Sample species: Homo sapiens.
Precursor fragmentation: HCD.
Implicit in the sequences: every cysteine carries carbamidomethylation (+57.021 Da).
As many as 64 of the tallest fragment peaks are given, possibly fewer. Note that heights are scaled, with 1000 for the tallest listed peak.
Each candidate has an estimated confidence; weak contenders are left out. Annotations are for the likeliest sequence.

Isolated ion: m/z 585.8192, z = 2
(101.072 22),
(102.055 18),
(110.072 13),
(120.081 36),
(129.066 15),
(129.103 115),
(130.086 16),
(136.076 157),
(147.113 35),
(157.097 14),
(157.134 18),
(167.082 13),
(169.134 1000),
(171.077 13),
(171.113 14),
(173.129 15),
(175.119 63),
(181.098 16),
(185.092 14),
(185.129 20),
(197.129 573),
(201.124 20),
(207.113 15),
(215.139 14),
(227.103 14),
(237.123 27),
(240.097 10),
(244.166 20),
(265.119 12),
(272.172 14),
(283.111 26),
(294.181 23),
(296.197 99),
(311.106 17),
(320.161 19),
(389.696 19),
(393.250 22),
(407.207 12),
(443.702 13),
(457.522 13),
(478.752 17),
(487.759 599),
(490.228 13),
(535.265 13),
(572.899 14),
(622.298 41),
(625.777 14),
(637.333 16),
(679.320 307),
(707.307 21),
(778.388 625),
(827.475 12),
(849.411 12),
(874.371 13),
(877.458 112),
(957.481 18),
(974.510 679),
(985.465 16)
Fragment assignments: y1 +R (175.119), y3 +MT (407.207), y4 +Q (535.265), y5 +S (622.298), y6 +G (679.320), y7 +V (778.388), y7²⁺ (389.696), y8 +V (877.458), y9 +P (974.510), y9²⁺ (487.759), b2 +PV (197.129), b3 +P (294.181), b4 +V (393.250), y9-NH3 (957.481), y9-H2O²⁺ (478.752), a2 (169.134), VG-CO internal (129.103), VG internal (157.097), VPV internal (296.197), Imm-Q (101.072)
First choice: PVPVVGSQMTR
Assignment confidence: secure, 99%
Modifications: none; Elemental formula: C50H87N15O15S; Precursor mass error: +1.0 ppm; Explained intensity: 85%; From protein: Splicing factor U2AF 65 kDa subunit (U2AF2, P26368); Location: 136-146; Species: Homo sapiens; Neutral mass: 1169.624 Da; Order not shown by the fragments: P1-V2, M9-T10